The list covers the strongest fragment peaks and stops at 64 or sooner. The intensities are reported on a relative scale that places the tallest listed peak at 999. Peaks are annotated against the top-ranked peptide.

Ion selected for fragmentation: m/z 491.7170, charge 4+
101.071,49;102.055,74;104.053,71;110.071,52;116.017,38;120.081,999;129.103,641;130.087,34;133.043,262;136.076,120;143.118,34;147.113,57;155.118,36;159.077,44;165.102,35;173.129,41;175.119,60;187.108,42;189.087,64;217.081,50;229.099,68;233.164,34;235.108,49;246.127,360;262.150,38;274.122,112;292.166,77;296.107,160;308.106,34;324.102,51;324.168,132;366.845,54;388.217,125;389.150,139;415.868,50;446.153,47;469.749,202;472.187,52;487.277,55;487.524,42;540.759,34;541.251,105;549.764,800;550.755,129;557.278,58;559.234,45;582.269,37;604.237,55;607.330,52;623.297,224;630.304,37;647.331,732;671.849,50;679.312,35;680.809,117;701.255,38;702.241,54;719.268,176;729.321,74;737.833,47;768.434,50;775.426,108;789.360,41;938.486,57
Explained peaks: {"120.081": "imm. F", "133.043": "a1", "136.076": "imm. Y", "175.119": "y1", "189.087": "int(DT-CO)", "217.081": "int(DT)", "246.127": "a2", "262.150": "y2", "274.122": "b2", "292.166": "int(YK)", "296.107": "int(C(+57.02)Y-CO)", "308.106": "int(FC(+57.02))", "324.102": "int(C(+57.02)Y)", "324.168": "y5^2+", "366.845": "y8^3+", "388.217": "y6^2+", "389.150": "b3", "415.868": "y9^3+", "446.153": "int(DTND)", "469.749": "y7^2+", "472.187": "b4-H2O", "540.759": "y8-H2O^2+", "541.251": "y8-NH3^2+", "549.764": "y8^2+", "604.237": "b5", "623.297": "y9^2+", "630.304": "y5-NH3", "647.331": "y5", "680.809": "y10^2+", "701.255": "b6-H2O", "702.241": "b6-NH3", "719.268": "b6", "729.321": "y11-NH3^2+", "737.833": "y11^2+", "775.426": "y6", "938.486": "y7"}
Interpretation: C(+57.02)LDTNDFC(+57.02)YKPC(+57.02)KSR (99%)
Modified residues: carbamidomethylation on C1, carbamidomethylation on C8 and carbamidomethylation on C12
Formula: C81H126N24O27S3
Theoretical neutral mass: 1962.8386 Da
Error: +0.1 ppm
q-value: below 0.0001

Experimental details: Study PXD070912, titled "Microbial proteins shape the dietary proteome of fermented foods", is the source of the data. Metaproteomic survey of 17 fermented foods, each analysed in triplicate, to measure how much microbial protein contributes to the food proteome. This subset holds three tempeh runs. Recorded for this sample: material: tempeh; extract: SDS lysate, S-Trap tryptic peptides. The protease here was trypsin. MS2 spectra: HCD, acquired on Orbitrap Exploris 480.